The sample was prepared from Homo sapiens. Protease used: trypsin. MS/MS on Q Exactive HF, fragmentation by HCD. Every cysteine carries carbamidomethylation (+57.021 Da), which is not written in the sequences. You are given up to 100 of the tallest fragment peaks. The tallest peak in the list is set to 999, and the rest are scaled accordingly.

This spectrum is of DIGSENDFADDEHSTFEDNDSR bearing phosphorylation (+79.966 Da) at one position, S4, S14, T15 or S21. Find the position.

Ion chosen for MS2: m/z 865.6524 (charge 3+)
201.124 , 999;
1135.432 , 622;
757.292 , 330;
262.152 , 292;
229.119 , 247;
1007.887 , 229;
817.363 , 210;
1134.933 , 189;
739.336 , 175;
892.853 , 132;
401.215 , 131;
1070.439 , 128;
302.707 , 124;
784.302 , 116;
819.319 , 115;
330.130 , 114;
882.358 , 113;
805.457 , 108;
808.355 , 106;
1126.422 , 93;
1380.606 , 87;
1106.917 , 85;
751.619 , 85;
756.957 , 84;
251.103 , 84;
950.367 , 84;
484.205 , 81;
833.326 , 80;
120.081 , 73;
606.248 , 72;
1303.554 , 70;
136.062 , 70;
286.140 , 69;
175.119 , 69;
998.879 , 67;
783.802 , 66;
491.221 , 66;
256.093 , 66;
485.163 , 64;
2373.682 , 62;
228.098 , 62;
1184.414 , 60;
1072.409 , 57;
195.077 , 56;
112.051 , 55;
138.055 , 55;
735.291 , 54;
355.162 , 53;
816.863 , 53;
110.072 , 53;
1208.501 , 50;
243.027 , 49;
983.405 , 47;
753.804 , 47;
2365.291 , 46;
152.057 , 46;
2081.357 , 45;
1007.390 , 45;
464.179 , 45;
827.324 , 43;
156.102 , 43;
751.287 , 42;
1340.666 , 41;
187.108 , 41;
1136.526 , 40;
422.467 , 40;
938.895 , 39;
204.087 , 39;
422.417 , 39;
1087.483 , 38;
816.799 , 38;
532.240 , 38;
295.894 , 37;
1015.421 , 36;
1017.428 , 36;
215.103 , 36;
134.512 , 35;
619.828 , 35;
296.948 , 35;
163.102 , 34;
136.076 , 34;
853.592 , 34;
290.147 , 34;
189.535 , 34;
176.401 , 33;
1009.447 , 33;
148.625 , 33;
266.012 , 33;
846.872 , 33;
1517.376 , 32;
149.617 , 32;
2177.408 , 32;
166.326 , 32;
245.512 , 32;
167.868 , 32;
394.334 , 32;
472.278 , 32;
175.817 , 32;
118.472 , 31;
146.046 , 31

The observation of y14 2+ at 819.319, y15 2+ at 892.853 and y9 at 1070.439 is consistent with S4 and inconsistent with S14. S4 accounts for y14 2+ at 819.319, y15 2+ at 892.853 and y9 at 1070.439, which T15 cannot do. Judged by y2 at 262.152, y15 2+ at 892.853 and y9 at 1070.439, the fit is to S4 and not to S21. The position is S4, as in DIGS[+79.9663]ENDFADDEHSTFEDNDSR.

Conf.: 99%
Peak annotations: 110.07 (immonium H) | 120.08 (immonium F) | 175.12 (y1) | 201.12 (a2) | 229.12 (b2) | 262.15 (y2) | 286.14 (b3) | 355.16 (b4-H3PO4) | 484.21 (b5-H3PO4) | 491.22 (y4) | 606.25 (y5) | 735.29 (y6) | 783.80 (y13 2+) | 784.30 (y13 2+ 13C) | 819.32 (y14 2+) | 882.36 (y7) | 892.85 (y15 2+) | 950.37 (y16 2+) | 983.41 (y8) | 998.88 (y17-NH3 2+) | 1007.39 (y17 2+) | 1070.44 (y9) | 1134.93 (y20-H3PO4 2+)